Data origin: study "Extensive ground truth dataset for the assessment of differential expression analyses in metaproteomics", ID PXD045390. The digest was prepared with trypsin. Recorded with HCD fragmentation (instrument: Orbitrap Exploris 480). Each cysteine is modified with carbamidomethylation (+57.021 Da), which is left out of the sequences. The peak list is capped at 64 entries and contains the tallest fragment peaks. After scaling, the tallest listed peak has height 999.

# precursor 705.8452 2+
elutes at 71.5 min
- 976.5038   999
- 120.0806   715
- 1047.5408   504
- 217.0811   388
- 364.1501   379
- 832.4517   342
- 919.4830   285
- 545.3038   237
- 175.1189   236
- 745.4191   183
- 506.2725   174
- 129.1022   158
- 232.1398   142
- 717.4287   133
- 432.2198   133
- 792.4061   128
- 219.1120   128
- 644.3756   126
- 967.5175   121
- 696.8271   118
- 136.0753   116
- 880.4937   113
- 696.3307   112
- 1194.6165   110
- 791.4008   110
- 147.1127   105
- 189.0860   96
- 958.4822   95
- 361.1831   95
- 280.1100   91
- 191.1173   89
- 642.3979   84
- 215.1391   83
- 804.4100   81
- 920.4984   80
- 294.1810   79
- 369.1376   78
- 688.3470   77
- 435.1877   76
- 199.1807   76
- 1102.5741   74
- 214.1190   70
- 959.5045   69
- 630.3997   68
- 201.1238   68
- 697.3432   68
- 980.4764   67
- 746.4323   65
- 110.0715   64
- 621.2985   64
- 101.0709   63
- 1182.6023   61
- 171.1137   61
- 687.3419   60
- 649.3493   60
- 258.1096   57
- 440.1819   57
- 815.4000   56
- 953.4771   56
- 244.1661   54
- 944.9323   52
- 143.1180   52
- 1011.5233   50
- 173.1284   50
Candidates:
* TDFAGSSTVLAEGR - confident
Mods: none
Elemental formula: C59H95N17O23
Calculated monoisotopic mass: 1409.6787 Da
Mass error: -2.0 ppm
Share of listed intensity explained: 61%
Cleavages seen: 12 of 13
Precursor neutral mass: 1409.676 Da
Stretches of unproven order: T1-D2
Interpreted peaks: {"120.0806": "immonium F", "173.1284": "internal-TV-CO", "175.1189": "y1+", "189.0860": "a2+", "191.1173": "internal-FA-CO", "201.1238": "internal-TV", "217.0811": "b2+", "219.1120": "internal-FA", "232.1398": "y2+", "258.1096": "internal-AEG", "361.1831": "y3+", "364.1501": "b3+", "432.2198": "y4+", "435.1877": "b4+", "545.3038": "y5+", "644.3756": "y6+", "745.4191": "y7+", "832.4517": "y8+", "919.4830": "y9+", "976.5038": "y10+", "1047.5408": "y11+", "1194.6165": "y12+"}